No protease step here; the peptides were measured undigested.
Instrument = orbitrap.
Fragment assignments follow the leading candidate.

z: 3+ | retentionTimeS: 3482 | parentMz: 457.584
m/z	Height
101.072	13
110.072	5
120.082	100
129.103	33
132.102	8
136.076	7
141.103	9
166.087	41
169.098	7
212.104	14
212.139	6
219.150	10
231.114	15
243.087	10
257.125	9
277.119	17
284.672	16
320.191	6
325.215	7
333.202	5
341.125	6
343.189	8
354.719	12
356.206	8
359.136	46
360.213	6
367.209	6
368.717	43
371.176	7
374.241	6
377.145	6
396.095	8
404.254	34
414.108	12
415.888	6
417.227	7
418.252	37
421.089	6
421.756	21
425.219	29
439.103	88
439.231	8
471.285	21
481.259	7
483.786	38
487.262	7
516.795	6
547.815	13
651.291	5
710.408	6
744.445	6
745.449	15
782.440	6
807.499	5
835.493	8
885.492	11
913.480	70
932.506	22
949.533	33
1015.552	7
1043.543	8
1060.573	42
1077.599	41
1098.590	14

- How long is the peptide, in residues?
  Number of residues: 11.

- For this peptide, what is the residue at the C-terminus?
  That is phenylalanine (F).

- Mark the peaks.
  101.07 imm(Q); 120.08 imm(F); 166.09 y1; 277.12 y2-17; 284.67 b4(2+); 333.20 b5(2+); 343.19 b2; 368.72 b6(2+); 418.25 b7(2+); 471.29 b3; 807.50 a7; 835.49 b7; 932.51 b8-17; 949.53 b8; 1060.57 b9-17; 1077.60 b9

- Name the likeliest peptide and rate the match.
  RWKPPAVNQQF
Confidence: 0.99
Other possibilities: none in contention

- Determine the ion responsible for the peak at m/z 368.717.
  The peak at m/z 368.717 belongs to b6(2+), i.e. the first 6 residues (RWKPPA), charge 2+.

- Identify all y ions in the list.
  y1.

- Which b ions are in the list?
  b2, b3, b4, b5, b6, b7, b8 and b9.